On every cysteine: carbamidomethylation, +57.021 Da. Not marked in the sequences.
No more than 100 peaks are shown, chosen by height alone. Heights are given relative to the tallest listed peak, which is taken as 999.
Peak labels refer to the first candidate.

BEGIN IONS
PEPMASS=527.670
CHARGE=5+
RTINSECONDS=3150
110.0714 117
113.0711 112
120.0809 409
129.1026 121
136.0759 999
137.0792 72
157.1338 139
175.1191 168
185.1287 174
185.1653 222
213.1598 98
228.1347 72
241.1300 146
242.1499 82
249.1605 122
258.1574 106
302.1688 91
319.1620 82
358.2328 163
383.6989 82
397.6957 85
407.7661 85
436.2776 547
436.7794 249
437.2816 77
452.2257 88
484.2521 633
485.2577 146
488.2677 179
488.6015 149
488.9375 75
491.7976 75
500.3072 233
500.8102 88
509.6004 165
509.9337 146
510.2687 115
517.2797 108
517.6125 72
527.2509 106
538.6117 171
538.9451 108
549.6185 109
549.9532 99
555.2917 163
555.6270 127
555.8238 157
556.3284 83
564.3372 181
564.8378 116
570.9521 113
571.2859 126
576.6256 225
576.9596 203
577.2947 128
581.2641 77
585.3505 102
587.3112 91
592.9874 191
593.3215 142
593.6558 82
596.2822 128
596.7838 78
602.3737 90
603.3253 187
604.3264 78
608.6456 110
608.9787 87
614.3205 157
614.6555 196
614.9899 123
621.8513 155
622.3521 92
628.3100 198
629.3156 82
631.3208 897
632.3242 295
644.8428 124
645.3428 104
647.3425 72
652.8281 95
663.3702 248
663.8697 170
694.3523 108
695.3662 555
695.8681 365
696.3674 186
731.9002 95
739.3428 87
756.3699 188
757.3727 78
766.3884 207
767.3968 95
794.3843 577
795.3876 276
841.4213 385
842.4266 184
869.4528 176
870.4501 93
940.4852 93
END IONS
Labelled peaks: 110.0714 -> imm H; 120.0809 -> imm F; 136.0759 -> imm Y; 137.0792 -> imm Y isotope; 157.1338 -> internal AI-CO; 175.1191 -> y1; 185.1287 -> internal AI; 185.1653 -> internal VI-CO; 213.1598 -> internal VI; 228.1347 -> internal LN; 241.1300 -> b2-NH3; 258.1574 -> b2; 358.2328 -> y6 2+; 397.6957 -> b6 2+; 407.7661 -> y7 2+; 436.2776 -> y8 2+; 436.7794 -> y8 2+ isotope; 437.2816 -> y8 2+ 2nd isotope; 452.2257 -> internal LNSH; 484.2521 -> b4; 485.2577 -> b4 isotope; 491.7976 -> y9-NH3 2+; 500.3072 -> y9 2+; 500.8102 -> y9 2+ isotope; 509.6004 -> y13 3+; 509.9337 -> y13 3+ isotope; 510.2687 -> y13 3+ 2nd isotope; 538.6117 -> y14 3+; 538.9451 -> y14 3+ isotope; 555.8238 -> y10-NH3 2+; 556.3284 -> y10-NH3 2+ isotope; 564.3372 -> y10 2+; 564.8378 -> y10 2+ isotope; 576.6256 -> y15 3+; 576.9596 -> y15 3+ isotope; 577.2947 -> y15 3+ 2nd isotope; 585.3505 -> y5-NH3; 602.3737 -> y5; 603.3253 -> a5; 604.3264 -> a5 isotope; 614.3205 -> y16 3+; 614.6555 -> y16 3+ isotope; 614.9899 -> y16 3+ 2nd isotope; 621.8513 -> y11 2+; 622.3521 -> y11 2+ isotope; 631.3208 -> b5; 632.3242 -> b5 isotope; 663.3702 -> y12-CH4SO 2+; 663.8697 -> y12-CH4SO 2+ isotope; 695.3662 -> y12 2+; 695.8681 -> y12 2+ isotope; 696.3674 -> y12 2+ 2nd isotope; 766.3884 -> a6; 767.3968 -> a6 isotope; 794.3843 -> b6; 795.3876 -> b6 isotope
Interpretation: TRPEFYLNSHM(ox)DQQGVISAIRR - near certain, 99%
Formula: C113H180N36O35S
Calculated monoisotopic mass: 2633.3133 Da
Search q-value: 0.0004
Taxon: Mus musculus
Neutral mass: 2633.314 Da

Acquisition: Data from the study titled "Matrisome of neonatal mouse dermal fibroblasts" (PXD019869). This one is from Mus musculus. Sample conditions: material: extracellular matrix deposited by neonatal dermal fibroblasts; genotype: Spag17 heterozygous; extract: decellularized matrix, urea solubilized, deglycosylated, Lys-C/trypsin digest. Digestion protease: trypsin. The data come from LTQ Orbitrap Velos.